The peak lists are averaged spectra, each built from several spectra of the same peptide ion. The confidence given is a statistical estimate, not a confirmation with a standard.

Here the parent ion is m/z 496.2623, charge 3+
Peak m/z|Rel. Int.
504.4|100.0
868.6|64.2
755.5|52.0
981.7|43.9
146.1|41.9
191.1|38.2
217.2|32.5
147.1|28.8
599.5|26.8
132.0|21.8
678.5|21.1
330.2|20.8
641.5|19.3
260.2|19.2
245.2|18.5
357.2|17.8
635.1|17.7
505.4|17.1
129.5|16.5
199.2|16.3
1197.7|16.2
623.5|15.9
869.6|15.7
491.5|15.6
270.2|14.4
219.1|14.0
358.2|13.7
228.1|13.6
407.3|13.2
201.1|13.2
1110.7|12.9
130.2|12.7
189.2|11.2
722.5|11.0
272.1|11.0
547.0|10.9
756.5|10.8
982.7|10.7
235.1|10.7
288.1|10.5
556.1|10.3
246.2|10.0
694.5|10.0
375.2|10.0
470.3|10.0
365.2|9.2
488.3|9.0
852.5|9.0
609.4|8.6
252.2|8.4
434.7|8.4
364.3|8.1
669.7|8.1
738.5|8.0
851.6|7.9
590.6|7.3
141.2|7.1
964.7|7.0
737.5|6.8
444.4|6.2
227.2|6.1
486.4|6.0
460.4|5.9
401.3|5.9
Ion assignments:
y2 +LK	260.2
y3 +F	407.3
y4 +P	504.4
y5 +H	641.5
y6 +N	755.5
y7 +L	868.6
y7(2+)	434.7
y8 +L	981.7
y8(2+)	491.5
y9 +E	1110.7
y9(2+)	556.1
y10 +S	1197.7
y10(2+)	599.5
y11(2+) +A	635.1
y12(2+) +S	678.5
b2 +MS	219.1
y1-NH3	130.2
y4-H2O	486.4
y5-H2O	623.5
y6-NH3	738.5
y7-NH3	851.6
y8-NH3	964.7
y9-H2O(2+)	547.0
y10-H2O(2+)	590.6
b2-H2O	201.1
b3-H2O	272.1
b5-H2O	488.3
a2	191.1
y4 iso1	505.4
y6 iso1	756.5
y7 iso1	869.6
y8 iso1	982.7
Rank 1: MSASELLNHPFLK, 99%
Modifications: none | Elemental formula: C67H107N17O19S | Calculated mass: 1485.7650 Da | Backbone bonds with an ion: 11 of 12 | Residues whose order the peaks leave open: L12-K13

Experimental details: The sample is from Zea mays. Fragmented by HCD. Fragment m/z values are accurate only to about 0.5.